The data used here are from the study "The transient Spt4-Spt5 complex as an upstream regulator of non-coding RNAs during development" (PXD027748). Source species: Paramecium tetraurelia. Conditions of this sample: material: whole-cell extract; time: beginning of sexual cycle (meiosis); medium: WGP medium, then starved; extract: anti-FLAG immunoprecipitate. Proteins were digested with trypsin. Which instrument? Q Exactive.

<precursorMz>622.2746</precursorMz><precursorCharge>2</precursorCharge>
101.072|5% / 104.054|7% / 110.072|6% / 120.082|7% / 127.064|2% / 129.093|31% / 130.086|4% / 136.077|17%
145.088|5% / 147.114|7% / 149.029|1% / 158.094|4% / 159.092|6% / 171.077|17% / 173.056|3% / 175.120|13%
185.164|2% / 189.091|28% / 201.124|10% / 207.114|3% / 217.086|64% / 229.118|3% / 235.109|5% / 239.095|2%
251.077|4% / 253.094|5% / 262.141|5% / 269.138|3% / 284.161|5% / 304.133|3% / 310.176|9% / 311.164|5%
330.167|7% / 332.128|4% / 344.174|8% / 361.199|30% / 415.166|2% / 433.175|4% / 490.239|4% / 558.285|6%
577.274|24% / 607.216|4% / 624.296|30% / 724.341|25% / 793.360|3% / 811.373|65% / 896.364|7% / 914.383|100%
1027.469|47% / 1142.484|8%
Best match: TDLCSFSEWR
Posterior probability: 99%
Modifications: none
Chemical formula: C54H78N14O18S
Theoretical neutral mass: 1242.5339 Da
Error: +0.6 ppm
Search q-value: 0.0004
Residues the ladder does not order: none
Fragment matches:
F immonium: 120.082
y1-NH3+: 158.094
W immonium: 159.092
y1+: 175.120
DL-CO internal: 201.124
SF-CO internal: 207.114
DL internal: 229.118
SF internal: 235.109
LCS internal: 304.133
b3+: 330.167
DLC internal: 332.128
y2-NH3+: 344.174
y2+: 361.199
b4-H2O+: 415.166
b4+: 433.175
y3+: 490.239
y4+: 577.274
y5+: 724.341
y6-H2O+: 793.360
y6+: 811.373
y7+: 914.383
y8+: 1027.469
y9+: 1142.484